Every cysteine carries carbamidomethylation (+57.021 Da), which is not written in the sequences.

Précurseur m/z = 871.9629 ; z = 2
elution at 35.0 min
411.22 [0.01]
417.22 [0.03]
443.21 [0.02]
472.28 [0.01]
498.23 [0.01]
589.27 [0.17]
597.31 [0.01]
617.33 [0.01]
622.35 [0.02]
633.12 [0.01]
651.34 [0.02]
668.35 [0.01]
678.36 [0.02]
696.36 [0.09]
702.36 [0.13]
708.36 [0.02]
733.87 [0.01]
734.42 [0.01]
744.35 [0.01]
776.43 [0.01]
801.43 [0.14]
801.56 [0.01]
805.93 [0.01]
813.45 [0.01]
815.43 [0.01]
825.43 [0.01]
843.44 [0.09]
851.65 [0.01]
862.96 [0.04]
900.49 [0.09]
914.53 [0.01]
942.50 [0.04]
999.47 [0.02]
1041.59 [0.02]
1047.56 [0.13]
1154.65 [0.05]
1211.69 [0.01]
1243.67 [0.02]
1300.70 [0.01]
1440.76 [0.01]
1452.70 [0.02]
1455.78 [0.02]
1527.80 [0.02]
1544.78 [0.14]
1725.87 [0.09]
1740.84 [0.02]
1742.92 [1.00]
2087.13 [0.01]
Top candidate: VVEDGPVFVVLGDAGNR, probability 99%
Modifications: none
Molecular formula: C77H123N21O25
Theoretical neutral mass: 1741.8999 Da
Share of listed intensity explained: 83%
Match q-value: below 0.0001
Precursor neutral mass: 1741.911 Da
Residues whose order the peaks leave open: P6-V7, A14-R17
Labelled peaks:
417.22,y(4)
443.21,b(4)
589.27,y(6)
622.35,y(12)^2
696.36,b(7)
702.36,y(7)
708.36,y(14)^2
801.43,y(8)
815.43,a(8)
825.43,b(8)-H2O
843.44,b(8)
862.96,prec-H2O^2
900.49,y(9)
942.50,b(9)
1047.56,y(10)
1154.65,b(11)
1211.69,b(12)
1243.67,y(12)
1300.70,y(13)
1544.78,y(15)
1742.92,prec

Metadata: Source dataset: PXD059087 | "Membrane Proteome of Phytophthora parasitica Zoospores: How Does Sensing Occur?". The sample is from Phytophthora nicotianae. The protein sample was treated with trypsin for digestion. Which instrument? timsTOF Pro.